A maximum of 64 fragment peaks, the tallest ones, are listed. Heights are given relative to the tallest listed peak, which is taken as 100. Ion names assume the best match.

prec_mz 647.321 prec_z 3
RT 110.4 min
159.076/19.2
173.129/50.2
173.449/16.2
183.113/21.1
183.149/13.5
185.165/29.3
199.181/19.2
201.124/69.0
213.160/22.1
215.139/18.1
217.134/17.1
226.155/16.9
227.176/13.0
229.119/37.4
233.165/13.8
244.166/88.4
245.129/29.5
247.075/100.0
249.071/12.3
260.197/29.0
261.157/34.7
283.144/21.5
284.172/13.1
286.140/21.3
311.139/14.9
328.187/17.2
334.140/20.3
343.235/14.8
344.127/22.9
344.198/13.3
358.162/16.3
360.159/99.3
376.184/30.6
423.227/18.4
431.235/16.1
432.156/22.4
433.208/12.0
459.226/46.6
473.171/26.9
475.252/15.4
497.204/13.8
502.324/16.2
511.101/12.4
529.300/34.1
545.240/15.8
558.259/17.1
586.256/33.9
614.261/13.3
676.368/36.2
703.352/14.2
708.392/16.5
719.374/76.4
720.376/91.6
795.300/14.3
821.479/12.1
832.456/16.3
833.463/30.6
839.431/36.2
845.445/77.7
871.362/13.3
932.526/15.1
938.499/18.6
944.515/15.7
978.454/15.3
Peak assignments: y(2)-H2O (226.155); y(2) (244.166); y(3) (343.235); b(4) (432.156); y(5) (529.300); b(5) (545.240); y(6) (676.368); y(7) (839.431); b(8)-H2O (871.362); y(8) (938.499)
Peptide: MGNEIQESLVYFGEVPK (prob. 0.99)
Calculated monoisotopic mass: 1938.9397 Da
Share of listed intensity explained: 17%
Bond coverage: 8 of 16
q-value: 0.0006
Source protein: DNA-directed RNA polymerase subunit beta (rpoB, Q8RHI6)
Residues: 109-125
Organism: Fusobacterium nucleatum
Stretches of unproven order: M1-E4, Q6-L9, G13-E14, P16-K17

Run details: Origin (species): Fusobacterium nucleatum subsp. nucleatum ATCC 23726. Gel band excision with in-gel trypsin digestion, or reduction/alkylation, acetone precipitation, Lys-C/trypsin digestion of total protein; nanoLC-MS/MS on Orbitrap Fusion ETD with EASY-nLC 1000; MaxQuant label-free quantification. Sample details: strain: ATCC 23726; material: cells; genome: NZ_CP028109.1. The digesting enzyme was trypsin. Instrument used: Orbitrap Fusion. Fragmentation used: HCD.